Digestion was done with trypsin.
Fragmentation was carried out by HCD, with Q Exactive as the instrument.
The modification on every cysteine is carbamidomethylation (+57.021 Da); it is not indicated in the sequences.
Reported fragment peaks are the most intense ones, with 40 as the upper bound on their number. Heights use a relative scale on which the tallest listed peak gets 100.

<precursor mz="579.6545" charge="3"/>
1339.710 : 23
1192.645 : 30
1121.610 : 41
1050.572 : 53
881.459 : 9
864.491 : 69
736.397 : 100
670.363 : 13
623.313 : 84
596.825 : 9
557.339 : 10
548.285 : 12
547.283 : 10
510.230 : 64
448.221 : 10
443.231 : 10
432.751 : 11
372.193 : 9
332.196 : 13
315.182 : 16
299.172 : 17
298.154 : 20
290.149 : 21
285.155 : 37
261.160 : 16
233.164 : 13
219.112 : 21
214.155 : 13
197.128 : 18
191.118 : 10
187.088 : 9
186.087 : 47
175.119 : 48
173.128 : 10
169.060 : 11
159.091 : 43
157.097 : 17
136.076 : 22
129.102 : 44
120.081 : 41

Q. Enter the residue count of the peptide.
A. Residue count: 15.

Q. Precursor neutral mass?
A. Multiplying (m/z − 1.00728) by 3 gives a neutral mass of 1735.942 Da.

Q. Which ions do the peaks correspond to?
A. 120.081 = Imm-F | 129.102 = a2 | 136.076 = Imm-Y | 157.097 = b2 | 159.091 = Imm-W | 175.119 = y1 | 186.087 = internal GQ | 187.088 = internal GQ isotope | 191.118 = internal FA-CO | 219.112 = internal FA | 233.164 = internal IF-CO | 261.160 = internal IF | 285.155 = b3 | 290.149 = y2 | 299.172 = internal GQI | 315.182 = internal WK | 332.196 = internal IFA | 432.751 = y7++ | 510.230 = y4 | 596.825 = y10++ | 623.313 = y5 | 670.363 = y11++ | 736.397 = y6 | 864.491 = y7 | 1050.572 = y8 | 1121.610 = y9 | 1192.645 = y10 | 1339.710 = y11

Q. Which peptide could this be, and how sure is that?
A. VGQIFAAWKILGYDR (99%)

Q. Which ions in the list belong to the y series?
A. y1, y2, y4, y5, y6, y7, y8, y9, y10 and y11.

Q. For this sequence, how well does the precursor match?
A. The expected m/z is 579.6543, making the error +0.4 ppm.

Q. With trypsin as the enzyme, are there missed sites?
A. No cut occurred after K9, so the count is 1.